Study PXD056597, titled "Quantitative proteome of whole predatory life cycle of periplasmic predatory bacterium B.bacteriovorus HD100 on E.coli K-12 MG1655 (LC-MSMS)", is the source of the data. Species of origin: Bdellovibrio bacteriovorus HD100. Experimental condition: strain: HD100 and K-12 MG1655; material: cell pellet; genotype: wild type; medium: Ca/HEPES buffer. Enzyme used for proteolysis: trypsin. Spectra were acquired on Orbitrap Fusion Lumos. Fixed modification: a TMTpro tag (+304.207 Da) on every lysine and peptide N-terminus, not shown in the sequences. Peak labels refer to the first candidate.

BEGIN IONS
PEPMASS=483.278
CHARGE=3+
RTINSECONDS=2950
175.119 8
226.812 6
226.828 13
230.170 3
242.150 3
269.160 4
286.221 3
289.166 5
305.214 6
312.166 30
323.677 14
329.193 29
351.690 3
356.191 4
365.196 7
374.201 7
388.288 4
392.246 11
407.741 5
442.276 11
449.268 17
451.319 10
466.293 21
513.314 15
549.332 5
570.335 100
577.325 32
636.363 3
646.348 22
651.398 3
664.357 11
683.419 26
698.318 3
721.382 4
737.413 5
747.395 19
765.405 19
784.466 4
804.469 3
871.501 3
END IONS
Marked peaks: 175.119 = y1 | 242.150 = int. LGA | 305.214 = tag ion | 312.166 = y3-NH3 | 329.193 = y3 | 392.246 = b1 | 442.276 = y4 | 449.268 = b2 | 513.314 = y5 | 549.332 = a3 | 570.335 = y6 | 577.325 = b3 | 636.363 = a4 | 646.348 = b4-H2O | 664.357 = b4 | 683.419 = y7 | 737.413 = a5 | 747.395 = b5-H2O | 765.405 = b5 | 784.466 = y8 | 871.501 = y9
Proposed sequence: SGQSTLGALPGR - very high, 99%
Formula: C55[13C]7H107N17[15N]2O20 | Theoretical neutral mass: 1446.8115 Da | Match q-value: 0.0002 | Neutral mass: 1446.812 Da